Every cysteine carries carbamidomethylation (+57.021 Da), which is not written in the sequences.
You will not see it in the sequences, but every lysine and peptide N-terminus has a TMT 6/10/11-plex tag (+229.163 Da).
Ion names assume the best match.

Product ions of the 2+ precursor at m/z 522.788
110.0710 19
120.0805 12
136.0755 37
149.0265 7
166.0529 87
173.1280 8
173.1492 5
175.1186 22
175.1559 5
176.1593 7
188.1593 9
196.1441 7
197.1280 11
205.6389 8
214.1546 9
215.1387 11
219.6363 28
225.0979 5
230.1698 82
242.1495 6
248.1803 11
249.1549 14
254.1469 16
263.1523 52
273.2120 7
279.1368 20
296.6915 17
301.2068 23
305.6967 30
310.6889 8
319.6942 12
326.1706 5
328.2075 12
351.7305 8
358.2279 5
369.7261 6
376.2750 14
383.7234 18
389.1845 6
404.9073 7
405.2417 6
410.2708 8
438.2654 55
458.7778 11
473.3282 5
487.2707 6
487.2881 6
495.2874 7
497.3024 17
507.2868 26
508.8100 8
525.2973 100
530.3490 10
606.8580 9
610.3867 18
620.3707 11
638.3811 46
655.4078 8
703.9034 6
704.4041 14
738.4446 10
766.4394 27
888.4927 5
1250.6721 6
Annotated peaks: 525.2973 [b3], 166.0529 [y1], 230.1698 [whole tag], 438.2654 [b2], 638.3811 [b4], 766.4394 [b5], 507.2868 [b3-H2O], 301.2068 [b1], 279.1368 [y2], 110.0710 [imm. H], 610.3867 [a4], 383.7234 [b5 2+], 497.3024 [a3], 319.6942 [b4 2+], 620.3707 [b4-H2O], 215.1387 [y2-CH4SO], 738.4446 [a5], 214.1546 [internal-IQ-CO], 310.6889 [b4-H2O 2+], 410.2708 [a2], 273.2120 [a1], 389.1845 [y3-H2O], 242.1495 [internal-IQ], 225.0979 [internal-HS]
Peptide call: AHSIQIM(+15.99) (confident, 99%)
Modifications: oxidation on M7
Formula: C42[13C]4H78N11[15N]O13S
Calculated mass: 1043.5637 Da
Intensity explained: 57%
Measured neutral mass: 1043.561 Da
Peptide ends: one end was not made by the enzyme
Stretches of unproven order: none

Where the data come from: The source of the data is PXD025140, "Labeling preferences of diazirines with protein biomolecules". The biological material was derived from Homo sapiens. Recorded for this sample: strain: SK-N-SH; material: cells; extract: streptavidin enrichment of probe-labelled proteins, tryptic peptides; fraction: fraction 3. Peptides were generated by digestion with trypsin. Setup: Orbitrap Fusion, HCD.